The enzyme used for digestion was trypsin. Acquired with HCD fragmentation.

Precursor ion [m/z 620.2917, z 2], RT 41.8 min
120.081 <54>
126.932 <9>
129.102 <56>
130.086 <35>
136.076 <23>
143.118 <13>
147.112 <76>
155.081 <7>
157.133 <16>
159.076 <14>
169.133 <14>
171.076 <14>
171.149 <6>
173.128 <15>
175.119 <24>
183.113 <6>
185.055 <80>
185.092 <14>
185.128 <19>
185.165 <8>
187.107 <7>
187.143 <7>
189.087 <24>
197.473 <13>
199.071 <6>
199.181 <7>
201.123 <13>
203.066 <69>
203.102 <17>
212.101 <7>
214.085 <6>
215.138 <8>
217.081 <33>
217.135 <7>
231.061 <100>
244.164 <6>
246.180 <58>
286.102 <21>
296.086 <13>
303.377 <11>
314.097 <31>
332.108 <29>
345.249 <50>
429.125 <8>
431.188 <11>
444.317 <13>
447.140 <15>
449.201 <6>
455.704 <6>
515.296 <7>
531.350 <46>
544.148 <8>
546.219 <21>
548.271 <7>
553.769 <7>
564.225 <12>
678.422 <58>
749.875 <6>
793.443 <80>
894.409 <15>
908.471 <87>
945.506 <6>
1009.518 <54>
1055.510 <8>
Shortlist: {"DDTDDFSVVVK": "99%"}
Modifications: none
Molecular formula: C53H82N12O22
Cleavages seen: 9 of 10
Protein: Flavin-containing monooxygenase (FMOGS-OX3, A0A2B4RZN4)
Taxon: Stylophora pistillata
Precursor neutral mass: 1238.569 Da
Peptide ends: one end was not made by the enzyme
Residues the ladder does not order: none
Annotation:
m/z 147.112: y1 +K
m/z 246.180: y2 +V
m/z 345.249: y3 +V
m/z 444.317: y4 +V
m/z 531.350: y5 +S
m/z 678.422: y6 +F
m/z 793.443: y7 +D
m/z 908.471: y8 +D
m/z 1009.518: y9 +T
m/z 231.061: b2 +DD
m/z 332.108: b3 +T
m/z 129.102: y1-H2O
m/z 130.086: y1-NH3
m/z 553.769: y10-H2O++
m/z 314.097: b3-H2O
m/z 429.125: b4-H2O
m/z 544.148: b5-H2O
m/z 203.066: a2
m/z 187.107: internal SV
m/z 189.087: internal DT-CO
m/z 199.071: internal DT-H2O
m/z 217.081: internal DT
m/z 449.201: internal DFSV
m/z 120.081: imm F